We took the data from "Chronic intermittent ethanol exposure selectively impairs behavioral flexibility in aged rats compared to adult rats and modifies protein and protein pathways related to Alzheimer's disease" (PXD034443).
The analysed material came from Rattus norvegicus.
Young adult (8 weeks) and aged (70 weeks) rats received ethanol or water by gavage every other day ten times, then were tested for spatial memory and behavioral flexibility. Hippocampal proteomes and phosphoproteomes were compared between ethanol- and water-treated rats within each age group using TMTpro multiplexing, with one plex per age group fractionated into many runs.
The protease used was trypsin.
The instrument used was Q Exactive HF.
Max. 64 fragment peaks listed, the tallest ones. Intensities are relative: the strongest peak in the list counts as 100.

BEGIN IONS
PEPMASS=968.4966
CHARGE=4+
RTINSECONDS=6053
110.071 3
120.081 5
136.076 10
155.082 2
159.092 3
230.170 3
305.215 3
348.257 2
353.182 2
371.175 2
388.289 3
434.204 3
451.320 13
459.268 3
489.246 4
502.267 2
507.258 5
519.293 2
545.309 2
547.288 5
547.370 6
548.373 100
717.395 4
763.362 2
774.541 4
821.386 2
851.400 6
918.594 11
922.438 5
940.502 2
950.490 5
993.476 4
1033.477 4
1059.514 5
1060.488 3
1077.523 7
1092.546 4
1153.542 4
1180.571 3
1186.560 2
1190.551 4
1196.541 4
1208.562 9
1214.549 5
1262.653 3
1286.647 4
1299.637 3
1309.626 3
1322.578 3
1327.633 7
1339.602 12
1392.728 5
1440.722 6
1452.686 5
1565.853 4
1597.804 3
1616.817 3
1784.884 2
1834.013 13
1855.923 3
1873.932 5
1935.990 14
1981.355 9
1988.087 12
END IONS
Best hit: FTANISELNSMMLSTAATPGPPGTPIC[Carbamidomethyl]SSYLIPK[TMTpro]
Conf.: 90%
Mods: carbamidomethylation on C27 and a TMTpro tag on K34 | Molecular formula: C165[13C]7H277N39[15N]2O53S3 | Theoretical neutral mass: 3869.9578 Da | Explained intensity: 63% | Bond coverage: 12 of 33 | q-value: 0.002 | Residues the ladder does not order: F1-N4, S6-E7, L8-S10, S14-T18, P19-G20, P21-Y30
Fragment annotation: 120.081 is immonium F, 136.076 is immonium Y, 155.082 is internal PG, 305.215 is intact tag, 353.182 is internal TPGP, 371.175 is internal PIC[Carbamidomethyl], 434.204 is b4, 451.320 is y1, 507.258 is internal PGPPGT, 519.293 is a5, 547.288 is b5, 548.373 is y2, 763.362 is b7, 774.541 is y4, 1059.514 is b10-H2O, 1060.488 is b10-NH3, 1077.523 is b10, 1180.571 is a11, 1190.551 is b11-H2O, 1208.562 is b11, 1322.578 is b12-NH3, 1339.602 is b12, 1452.686 is b13, 1565.853 is y11-NH3, 1834.013 is y14, 1935.990 is precursor^2, 1988.087 is y16